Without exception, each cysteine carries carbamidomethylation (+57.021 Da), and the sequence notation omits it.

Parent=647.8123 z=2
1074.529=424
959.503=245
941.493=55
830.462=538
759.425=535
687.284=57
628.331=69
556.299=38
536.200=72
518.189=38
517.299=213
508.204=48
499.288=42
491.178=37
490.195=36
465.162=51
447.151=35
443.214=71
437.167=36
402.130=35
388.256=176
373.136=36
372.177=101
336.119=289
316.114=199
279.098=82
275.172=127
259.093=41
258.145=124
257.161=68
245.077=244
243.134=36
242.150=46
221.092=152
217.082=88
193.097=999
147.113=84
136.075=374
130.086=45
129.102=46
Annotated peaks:
* 147.113 = y1
* 275.172 = y2
* 388.256 = y3
* 517.299 = y4
* 759.425 = y6
* 830.462 = y7
* 959.503 = y8
* 1074.529 = y9
* 221.092 = b2
* 336.119 = b3
* 465.162 = b4
* 536.200 = b5
* 129.102 = y1-H2O
* 130.086 = y1-NH3
* 257.161 = y2-H2O
* 258.145 = y2-NH3
* 499.288 = y4-H2O
* 628.331 = y5-H2O
* 941.493 = y8-H2O
* 447.151 = b4-H2O
* 518.189 = b5-H2O
* 193.097 = a2
* 437.167 = a4
* 508.204 = a5
* 217.082 = internal-DE-CO
* 242.150 = internal-LQ
* 243.134 = internal-IE
* 245.077 = internal-DE
* 259.093 = internal-EE
* 279.098 = internal-YD
* 316.114 = internal-DEA
* 372.177 = internal-IEE
* 443.214 = internal-EAIE
* 136.075 = immonium Y
Match: GYDEAIEELQK - 99%
Molecular formula: C56H87N13O22
Calculated monoisotopic mass: 1293.6089 Da
Precursor error: +0.9 ppm
Explained intensity: 96%
Bonds covered: 8 of 10

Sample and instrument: The sample is from Lathyrus oleraceus. Recorded for this sample: material: chloroplast membrane fraction; extract: sucrose gradient membrane fraction, in-gel tryptic digest. The protease used was trypsin. The instrument used was Orbitrap Eclipse.